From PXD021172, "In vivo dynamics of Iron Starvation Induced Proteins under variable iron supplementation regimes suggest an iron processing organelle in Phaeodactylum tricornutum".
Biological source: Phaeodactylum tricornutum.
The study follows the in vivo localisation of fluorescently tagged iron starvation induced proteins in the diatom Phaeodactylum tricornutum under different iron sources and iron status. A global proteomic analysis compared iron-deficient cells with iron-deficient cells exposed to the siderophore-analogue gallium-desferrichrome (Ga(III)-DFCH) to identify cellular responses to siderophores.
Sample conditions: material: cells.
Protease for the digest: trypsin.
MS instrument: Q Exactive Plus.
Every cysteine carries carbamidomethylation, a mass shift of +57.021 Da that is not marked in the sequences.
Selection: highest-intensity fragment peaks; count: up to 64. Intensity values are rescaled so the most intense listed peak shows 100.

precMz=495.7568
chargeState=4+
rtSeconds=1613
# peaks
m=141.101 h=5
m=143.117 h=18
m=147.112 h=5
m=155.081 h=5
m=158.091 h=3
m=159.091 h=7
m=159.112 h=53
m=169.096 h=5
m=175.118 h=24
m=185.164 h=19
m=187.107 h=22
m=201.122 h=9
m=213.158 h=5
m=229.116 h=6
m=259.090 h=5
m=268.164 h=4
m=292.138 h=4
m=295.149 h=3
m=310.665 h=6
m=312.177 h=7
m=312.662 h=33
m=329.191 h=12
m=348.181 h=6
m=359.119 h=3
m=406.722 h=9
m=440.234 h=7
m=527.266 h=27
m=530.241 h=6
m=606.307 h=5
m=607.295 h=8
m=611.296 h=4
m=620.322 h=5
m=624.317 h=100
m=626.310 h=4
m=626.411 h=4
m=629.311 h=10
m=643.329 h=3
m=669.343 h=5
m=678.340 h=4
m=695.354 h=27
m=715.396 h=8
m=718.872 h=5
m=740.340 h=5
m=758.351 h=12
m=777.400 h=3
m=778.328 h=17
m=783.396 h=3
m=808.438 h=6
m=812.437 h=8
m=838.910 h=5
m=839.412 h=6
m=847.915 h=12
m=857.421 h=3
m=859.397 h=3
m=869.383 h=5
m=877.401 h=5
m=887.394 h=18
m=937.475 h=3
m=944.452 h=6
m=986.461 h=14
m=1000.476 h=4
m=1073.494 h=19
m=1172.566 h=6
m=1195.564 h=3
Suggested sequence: VSVEEVK[Methyl]EEEIAPSQHR
Reliability: 80%
Other candidates: nothing close
Annotation: 158.091 -> y1-NH3; 159.112 -> a2; 169.096 -> b2-H2O; 175.118 -> y1; 187.107 -> b2; 201.122 -> int(VE-CO); 229.116 -> int(VE); 259.090 -> int(EE); 268.164 -> b3-H2O; 295.149 -> y2-NH3; 312.177 -> y2; 312.662 -> y5^2+; 348.181 -> y6^2+; 440.234 -> y3; 527.266 -> y4; 530.241 -> int(K[Methyl]EEE); 606.307 -> y5-H2O; 607.295 -> y5-NH3; 624.317 -> y5; 643.329 -> b6; 669.343 -> y11^2+; 695.354 -> y6; 718.872 -> y12^2+; 783.396 -> y13^2+; 808.438 -> y7; 838.910 -> y14-H2O^2+; 839.412 -> y14-H2O^2+ M+1; 847.915 -> y14^2+; 937.475 -> y8; 1172.566 -> b10; 1195.564 -> y10